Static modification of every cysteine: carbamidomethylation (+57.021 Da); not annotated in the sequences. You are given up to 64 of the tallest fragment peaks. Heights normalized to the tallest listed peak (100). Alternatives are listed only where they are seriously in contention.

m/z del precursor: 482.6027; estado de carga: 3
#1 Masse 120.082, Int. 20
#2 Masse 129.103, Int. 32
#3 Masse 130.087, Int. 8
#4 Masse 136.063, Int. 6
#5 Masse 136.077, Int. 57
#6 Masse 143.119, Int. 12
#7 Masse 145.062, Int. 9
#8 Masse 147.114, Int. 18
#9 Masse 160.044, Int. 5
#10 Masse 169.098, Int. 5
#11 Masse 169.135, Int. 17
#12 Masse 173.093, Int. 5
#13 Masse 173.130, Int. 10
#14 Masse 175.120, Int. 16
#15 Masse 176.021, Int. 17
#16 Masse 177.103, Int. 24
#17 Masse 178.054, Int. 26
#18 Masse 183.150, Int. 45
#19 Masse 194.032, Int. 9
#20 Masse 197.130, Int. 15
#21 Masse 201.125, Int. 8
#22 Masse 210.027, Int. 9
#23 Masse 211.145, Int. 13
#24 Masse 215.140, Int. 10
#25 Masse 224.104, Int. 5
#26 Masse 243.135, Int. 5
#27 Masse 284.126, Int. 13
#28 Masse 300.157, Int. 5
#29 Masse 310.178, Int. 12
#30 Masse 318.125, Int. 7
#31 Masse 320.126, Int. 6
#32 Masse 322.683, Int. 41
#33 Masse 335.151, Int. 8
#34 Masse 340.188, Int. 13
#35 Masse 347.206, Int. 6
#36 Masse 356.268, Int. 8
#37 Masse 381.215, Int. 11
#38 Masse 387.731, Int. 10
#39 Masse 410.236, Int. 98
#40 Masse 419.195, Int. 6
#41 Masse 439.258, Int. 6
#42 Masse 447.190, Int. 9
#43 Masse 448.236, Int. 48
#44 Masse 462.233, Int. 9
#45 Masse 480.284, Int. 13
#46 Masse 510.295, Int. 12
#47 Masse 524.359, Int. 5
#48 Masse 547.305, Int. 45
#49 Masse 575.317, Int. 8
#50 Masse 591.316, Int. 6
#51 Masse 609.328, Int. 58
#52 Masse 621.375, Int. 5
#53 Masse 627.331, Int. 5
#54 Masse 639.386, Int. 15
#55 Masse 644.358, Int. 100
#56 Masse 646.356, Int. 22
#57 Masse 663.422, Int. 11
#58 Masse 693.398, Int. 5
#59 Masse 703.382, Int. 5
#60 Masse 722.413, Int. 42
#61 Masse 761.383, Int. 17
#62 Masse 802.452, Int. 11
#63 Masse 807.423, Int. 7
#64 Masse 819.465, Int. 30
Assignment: KKVPADYPVICR
Est. probability: 99%
Could also be: none in contention
Modifications: only the fixed ones
Calculated mass: 1444.7861 Da
Precursor error: +0.1 ppm
Intensity explained: 38%
Cleavages seen: 9 of 11
Precursor neutral mass: 1444.786 Da
Peaks accounted for: 175.120 (y1), 335.151 (y2), 448.236 (y3), 547.305 (y4), 644.358 (y5), 322.683 (y5^2), 807.423 (y6), 129.103 (b2^2), 356.268 (b3), 524.359 (b5), 639.386 (b6), 802.452 (b7), 318.125 (y2-NH3), 627.331 (y5-NH3), 621.375 (b6-H2O), 284.126 (int. PAD), 447.190 (int. PADY), 136.077 (imm. Y)

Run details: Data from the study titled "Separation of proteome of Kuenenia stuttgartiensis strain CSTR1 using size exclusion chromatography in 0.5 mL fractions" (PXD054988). Sample organism: Candidatus Kuenenia stuttgartensis. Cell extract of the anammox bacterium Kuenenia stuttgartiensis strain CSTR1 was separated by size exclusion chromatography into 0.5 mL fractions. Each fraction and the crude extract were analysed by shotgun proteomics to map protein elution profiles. Sample conditions: run type: fraction series; strain: CSTR1; material: cell extract; extract: size exclusion fraction F17 (0.5 mL); fraction: F17. The sample was digested using trypsin. Acquisition details: instrument Orbitrap Fusion, fragmentation HCD.